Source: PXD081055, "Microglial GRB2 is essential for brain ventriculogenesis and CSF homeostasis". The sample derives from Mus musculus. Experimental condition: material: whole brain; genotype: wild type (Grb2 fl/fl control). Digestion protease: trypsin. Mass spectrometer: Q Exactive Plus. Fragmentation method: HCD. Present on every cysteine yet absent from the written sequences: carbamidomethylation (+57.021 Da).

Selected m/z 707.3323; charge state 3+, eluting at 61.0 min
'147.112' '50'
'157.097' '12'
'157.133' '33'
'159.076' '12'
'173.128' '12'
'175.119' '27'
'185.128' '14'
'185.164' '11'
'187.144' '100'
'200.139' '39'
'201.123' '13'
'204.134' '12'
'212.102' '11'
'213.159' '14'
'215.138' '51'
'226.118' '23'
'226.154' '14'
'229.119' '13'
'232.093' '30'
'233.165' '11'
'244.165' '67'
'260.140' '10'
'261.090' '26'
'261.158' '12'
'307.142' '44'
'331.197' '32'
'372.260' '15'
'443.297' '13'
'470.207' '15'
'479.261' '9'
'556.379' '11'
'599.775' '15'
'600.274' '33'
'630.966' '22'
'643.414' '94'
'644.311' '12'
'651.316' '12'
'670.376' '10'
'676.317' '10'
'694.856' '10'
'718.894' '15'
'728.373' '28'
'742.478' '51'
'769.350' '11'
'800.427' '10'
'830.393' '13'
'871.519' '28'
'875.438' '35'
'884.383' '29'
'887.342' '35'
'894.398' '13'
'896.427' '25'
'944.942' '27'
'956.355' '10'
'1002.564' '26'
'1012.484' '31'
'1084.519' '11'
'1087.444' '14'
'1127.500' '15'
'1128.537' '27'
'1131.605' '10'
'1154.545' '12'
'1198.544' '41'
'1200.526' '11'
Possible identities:
1. SGSPSDNSGAEEMEVSLAKPK 99%
Modifications: none
Calculated mass: 2118.9739 Da
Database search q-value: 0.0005
From protein: RAC-alpha serine/threonine-protein kinase (Akt1, P31750)
Measured neutral mass: 2118.975 Da
Identified fragments: 147.112 is y1 | 244.165 is y2 | 372.260 is y3 | 443.297 is y4 | 556.379 is y5 | 643.414 is y6 | 742.478 is y7 | 871.519 is y8 | 1002.564 is y9 | 1131.605 is y10 | 694.856 is y13 2+ | 896.427 is y17 2+ | 944.942 is y18 2+ | 232.093 is b3 | 226.154 is y2-H2O